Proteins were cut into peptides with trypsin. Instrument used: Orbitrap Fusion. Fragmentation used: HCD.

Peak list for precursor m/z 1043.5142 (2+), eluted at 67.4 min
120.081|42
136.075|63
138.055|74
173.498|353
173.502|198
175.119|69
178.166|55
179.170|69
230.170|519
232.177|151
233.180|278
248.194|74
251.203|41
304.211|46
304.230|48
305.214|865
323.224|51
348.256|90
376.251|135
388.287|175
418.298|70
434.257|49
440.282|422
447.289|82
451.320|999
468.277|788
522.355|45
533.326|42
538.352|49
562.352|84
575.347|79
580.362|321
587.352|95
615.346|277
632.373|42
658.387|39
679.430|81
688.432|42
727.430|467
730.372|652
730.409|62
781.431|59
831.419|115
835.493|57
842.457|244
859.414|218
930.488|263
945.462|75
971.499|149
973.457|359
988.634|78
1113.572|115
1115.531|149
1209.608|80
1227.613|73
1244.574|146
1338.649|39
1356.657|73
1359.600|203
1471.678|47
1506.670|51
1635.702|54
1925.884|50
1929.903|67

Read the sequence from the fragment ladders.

A precursor at m/z 1043.5142 with charge 2+ means a neutral mass of 2085.014 Da.

In the y series, reading runs from the C-terminus and begins at water plus a proton (19.018):
y1 451.320: +432.302 = K(+304.21)
y2 580.362: +129.042 = E
y3 727.430: +147.068 = F
y4 842.457: +115.027 = D
y5 971.499: +129.042 = E
y7 1113.572: +142.073 = perhaps A + A
y8 1227.613: +114.041 = N
y9 1356.657: +129.044 = E
y10 1471.678: +115.021 = D
How far from the last y ion to MH+? 614.34 = tentatively F + Y, after taking off the terminal +304.21, order unknown

b ions read from the N-terminal end; the starting point is a proton (1.007):
b1 468.277: +467.270 = Y with the terminal +304.21
b2 615.346: +147.069 = F
b3 730.372: +115.026 = D
b4 859.414: +129.042 = E
b5 973.457: +114.043 = N
b7 1115.531: +142.074 = perhaps A + A
b8 1244.574: +129.043 = E
b9 1359.600: +115.026 = D
b10 1506.670: +147.070 = F
b11 1635.702: +129.032 = E
Gap between the last b ion and the whole peptide (MH+, less water): 432.31 = K(+304.21)

Putting the steps together: (tmtpro)-YFDEN[gap 142.074]EDFEK(tmtpro). This is not a full sequence.

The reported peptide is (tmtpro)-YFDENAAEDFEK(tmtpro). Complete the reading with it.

142.074: AA, 142.074 by calculation
Peptide mass: 2085.019 Da (calculated).

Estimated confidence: 99%
Marked peaks:
m/z 120.08: imm. F
m/z 136.08: imm. Y
m/z 305.21: cleaved tag
m/z 440.28: a(1)
m/z 451.32: y(1)
m/z 468.28: b(1)
m/z 562.35: y(2)-H2O
m/z 580.36: y(2)
m/z 587.35: a(2)
m/z 615.35: b(2)
m/z 727.43: y(3)
m/z 730.37: b(3)
m/z 831.42: a(4)
m/z 842.46: y(4)
m/z 859.41: b(4)
m/z 945.46: a(5)
m/z 971.50: y(5)
m/z 973.46: b(5)
m/z 1113.57: y(7)
m/z 1115.53: b(7)
m/z 1209.61: y(8)-H2O
m/z 1227.61: y(8)
m/z 1244.57: b(8)
m/z 1338.65: y(9)-H2O
m/z 1356.66: y(9)
m/z 1359.60: b(9)
m/z 1471.68: y(10)
m/z 1506.67: b(10)
m/z 1635.70: b(11)